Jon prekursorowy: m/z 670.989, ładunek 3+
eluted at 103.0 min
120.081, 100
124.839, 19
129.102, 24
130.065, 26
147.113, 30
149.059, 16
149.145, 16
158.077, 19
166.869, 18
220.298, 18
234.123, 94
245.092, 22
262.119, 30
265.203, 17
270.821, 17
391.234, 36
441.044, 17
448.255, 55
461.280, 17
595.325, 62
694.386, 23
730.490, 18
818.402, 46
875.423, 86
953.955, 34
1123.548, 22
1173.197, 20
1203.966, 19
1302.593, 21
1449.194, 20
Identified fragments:
147.113 y1 +K
391.234 y3 +PF
448.255 y4 +G
595.325 y5 +F
694.386 y6 +V
818.402 y13(2+)
875.423 y14(2+) +N
262.119 b2 +NF
129.102 y1-H2O
245.092 b2-NH3
234.123 a2
120.081 immonium F
Suggested sequence: NFNYMRETFNVFGPFK 0.90
Elemental formula: C95H131N23O24S; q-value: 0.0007; Observed mass: 2009.945 Da

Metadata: Peptides were produced with trypsin as the protease. Peptides were fragmented with HCD and the spectra were recorded on Orbitrap Exploris 480.